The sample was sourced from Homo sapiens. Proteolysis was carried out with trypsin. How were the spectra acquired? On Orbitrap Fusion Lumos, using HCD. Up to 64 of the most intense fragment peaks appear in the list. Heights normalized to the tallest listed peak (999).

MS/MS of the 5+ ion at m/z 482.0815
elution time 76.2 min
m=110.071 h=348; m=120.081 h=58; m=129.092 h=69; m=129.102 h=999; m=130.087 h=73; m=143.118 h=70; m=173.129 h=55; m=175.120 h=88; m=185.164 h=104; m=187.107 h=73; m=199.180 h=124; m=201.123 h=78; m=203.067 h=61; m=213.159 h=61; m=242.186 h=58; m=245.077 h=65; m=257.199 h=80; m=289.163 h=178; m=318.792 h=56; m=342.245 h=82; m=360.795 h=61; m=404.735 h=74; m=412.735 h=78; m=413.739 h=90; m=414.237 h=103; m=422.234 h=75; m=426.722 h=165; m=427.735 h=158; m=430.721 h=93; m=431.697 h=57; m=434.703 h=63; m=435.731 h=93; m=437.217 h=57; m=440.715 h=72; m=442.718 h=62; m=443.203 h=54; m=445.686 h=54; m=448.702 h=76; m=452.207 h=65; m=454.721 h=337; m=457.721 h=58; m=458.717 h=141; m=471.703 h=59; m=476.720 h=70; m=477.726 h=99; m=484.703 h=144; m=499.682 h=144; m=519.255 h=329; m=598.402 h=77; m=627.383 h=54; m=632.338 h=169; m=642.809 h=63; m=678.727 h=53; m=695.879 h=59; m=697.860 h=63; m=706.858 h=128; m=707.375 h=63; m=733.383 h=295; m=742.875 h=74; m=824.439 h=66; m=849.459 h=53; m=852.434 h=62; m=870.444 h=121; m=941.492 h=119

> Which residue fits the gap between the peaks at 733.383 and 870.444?
With a residue mass of 137.059, histidine (H) matches the gap of 137.061.

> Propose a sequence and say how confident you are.
ILKKEVIVAKDEVAHTLTENR
Certainty: 99%

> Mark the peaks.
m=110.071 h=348 immonium H; m=120.081 h=58 ?; m=129.092 h=69 ?; m=129.102 h=999 ?; m=130.087 h=73 ?; m=143.118 h=70 ?; m=173.129 h=55 ?; m=175.120 h=88 y1; m=185.164 h=104 ?; m=187.107 h=73 ?; m=199.180 h=124 a2; m=201.123 h=78 ?; m=203.067 h=61 ?; m=213.159 h=61 ?; m=242.186 h=58 b4²⁺; m=245.077 h=65 ?; m=257.199 h=80 ?; m=289.163 h=178 y2; m=318.792 h=56 ?; m=342.245 h=82 ?; m=360.795 h=61 ?; m=404.735 h=74 ?; m=412.735 h=78 ?; m=413.739 h=90 ?; m=414.237 h=103 internal-VAKD; m=422.234 h=75 ?; m=426.722 h=165 y7-H2O²⁺; m=427.735 h=158 ?; m=430.721 h=93 ?; m=431.697 h=57 ?; m=434.703 h=63 ?; m=435.731 h=93 y7²⁺; m=437.217 h=57 internal-EVAH; m=440.715 h=72 ?; m=442.718 h=62 ?; m=443.203 h=54 ?; m=445.686 h=54 ?; m=448.702 h=76 ?; m=452.207 h=65 ?; m=454.721 h=337 ?; m=457.721 h=58 ?; m=458.717 h=141 ?; m=471.703 h=59 ?; m=476.720 h=70 ?; m=477.726 h=99 ?; m=484.703 h=144 ?; m=499.682 h=144 ?; m=519.255 h=329 y4; m=598.402 h=77 ?; m=627.383 h=54 ?; m=632.338 h=169 y5; m=642.809 h=63 y11²⁺; m=678.727 h=53 ?; m=695.879 h=59 ?; m=697.860 h=63 y12-H2O²⁺; m=706.858 h=128 y12²⁺; m=707.375 h=63 ?; m=733.383 h=295 y6; m=742.875 h=74 ?; m=824.439 h=66 ?; m=849.459 h=53 ?; m=852.434 h=62 y7-H2O; m=870.444 h=121 y7; m=941.492 h=119 y8

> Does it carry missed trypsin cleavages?
The sequence shows 3: after K3, K4 and K10.

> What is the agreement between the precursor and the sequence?
Calculated m/z 482.0801 implies an error of +2.9 ppm.